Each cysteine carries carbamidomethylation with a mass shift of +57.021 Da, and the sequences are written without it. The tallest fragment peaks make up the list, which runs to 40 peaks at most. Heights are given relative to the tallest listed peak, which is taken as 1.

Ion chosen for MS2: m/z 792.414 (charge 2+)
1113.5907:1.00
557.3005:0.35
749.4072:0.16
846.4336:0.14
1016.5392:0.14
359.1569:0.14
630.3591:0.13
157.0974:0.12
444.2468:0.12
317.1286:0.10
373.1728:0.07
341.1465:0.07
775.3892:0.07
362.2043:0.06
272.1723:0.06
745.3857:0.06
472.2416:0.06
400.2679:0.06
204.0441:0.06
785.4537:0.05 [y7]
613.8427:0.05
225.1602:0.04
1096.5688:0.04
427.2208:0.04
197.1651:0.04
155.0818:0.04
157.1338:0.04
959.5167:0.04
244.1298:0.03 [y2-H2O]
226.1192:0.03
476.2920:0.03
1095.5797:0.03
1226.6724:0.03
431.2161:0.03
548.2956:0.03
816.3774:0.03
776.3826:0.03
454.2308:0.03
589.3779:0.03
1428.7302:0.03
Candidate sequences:
1. EAGLEGELPQGIKDK	about even, 60%
2. other	about even, 40%
Probably mixed in: GVSDLPGLTDTEKPR, 2+, precursor 792.92. Ions: b2 157.10, y2 272.17, b4 359.16, y3 400.27, b5 472.24, y5 630.36, y6 745.39, y7 846.43, y8 959.52, y9 1016.54, y10 1113.59, y11 1226.67, y13 1428.73

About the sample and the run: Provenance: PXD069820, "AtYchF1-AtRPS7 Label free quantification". This sample is of Arabidopsis thaliana origin. The proteins underwent trypsin digestion. Instrument: Orbitrap Fusion Lumos, HCD.